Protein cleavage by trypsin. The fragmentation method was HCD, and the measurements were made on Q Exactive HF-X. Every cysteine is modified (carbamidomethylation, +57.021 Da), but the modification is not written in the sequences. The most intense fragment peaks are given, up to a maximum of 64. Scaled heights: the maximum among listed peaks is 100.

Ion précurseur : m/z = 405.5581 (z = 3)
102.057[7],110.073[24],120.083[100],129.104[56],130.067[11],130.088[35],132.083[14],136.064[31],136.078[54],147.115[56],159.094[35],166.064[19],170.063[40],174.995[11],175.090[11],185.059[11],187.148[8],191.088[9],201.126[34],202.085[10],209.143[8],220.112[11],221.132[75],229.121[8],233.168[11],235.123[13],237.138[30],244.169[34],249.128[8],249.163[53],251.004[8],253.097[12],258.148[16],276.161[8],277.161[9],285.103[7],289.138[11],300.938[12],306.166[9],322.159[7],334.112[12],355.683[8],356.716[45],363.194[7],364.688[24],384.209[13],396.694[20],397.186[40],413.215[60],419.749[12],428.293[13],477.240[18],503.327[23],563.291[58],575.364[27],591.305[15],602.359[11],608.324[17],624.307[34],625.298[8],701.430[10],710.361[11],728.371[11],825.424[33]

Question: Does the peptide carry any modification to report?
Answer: None to report.

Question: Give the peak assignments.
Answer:
y1 147.115
y2 276.161
y5 591.305
y6 728.371
y6++ 364.688
y7 825.424
y7++ 413.215
b2 277.161
y1-H2O 129.104
y1-NH3 130.088
y2-H2O 258.148
y6-H2O 710.361
y6-H2O++ 355.683
a2 249.163
internal PHS 322.159
imm(E) 102.057
imm(H) 110.073
imm(Y) 136.078

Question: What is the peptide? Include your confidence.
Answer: IYLPHSDLEK (confidence 99%)

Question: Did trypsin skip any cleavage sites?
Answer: No.

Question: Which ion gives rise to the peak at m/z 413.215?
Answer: At m/z 413.215: y7++, corresponding to the last 7 residues (PHSDLEK), charge 2+.

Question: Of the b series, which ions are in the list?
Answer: b2.

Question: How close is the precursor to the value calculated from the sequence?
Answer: Compared with the calculated m/z (405.5520), the error amounts to +14.9 ppm.